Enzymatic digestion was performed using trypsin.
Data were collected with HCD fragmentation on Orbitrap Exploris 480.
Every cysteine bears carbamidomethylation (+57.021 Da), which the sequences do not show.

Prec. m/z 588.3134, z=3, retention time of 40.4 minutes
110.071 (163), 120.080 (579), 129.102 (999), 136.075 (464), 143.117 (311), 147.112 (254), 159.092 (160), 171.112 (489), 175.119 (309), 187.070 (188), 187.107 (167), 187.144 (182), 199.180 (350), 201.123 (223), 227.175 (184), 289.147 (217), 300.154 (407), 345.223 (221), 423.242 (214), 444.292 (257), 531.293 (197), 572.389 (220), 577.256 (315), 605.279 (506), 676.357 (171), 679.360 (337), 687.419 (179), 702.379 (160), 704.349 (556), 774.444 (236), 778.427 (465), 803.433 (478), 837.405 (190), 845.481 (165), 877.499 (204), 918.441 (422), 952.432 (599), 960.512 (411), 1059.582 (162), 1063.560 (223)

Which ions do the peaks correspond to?
175.119 = y1 +R | 345.223 = y3 +LG | 444.292 = y4 +V | 572.389 = y5 +K | 687.419 = y6 +D | 774.444 = y7 +S | 845.481 = y8 +A | 423.242 = y8++ | 960.512 = y9 +D | 1059.582 = y10 +V | 605.279 = b4 | 704.349 = b5 +V | 803.433 = b6 +V | 918.441 = b7 +D | 676.357 = a5 | 143.117 = int LG-CO | 171.112 = int LG | 187.070 = int DA | 120.080 = Imm-F | 159.092 = Imm-W

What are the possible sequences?
RDWFVVDASDKVLGR, secure

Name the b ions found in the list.
b4, b5, b6 and b7.

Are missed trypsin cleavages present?
2, on the C-terminal side of R1 and K11.

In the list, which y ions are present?
y1, y3, y4, y5, y6, y7, y8, y9 and y10.

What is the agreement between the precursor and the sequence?
The computed m/z is 588.3127; the error is therefore +1.2 ppm.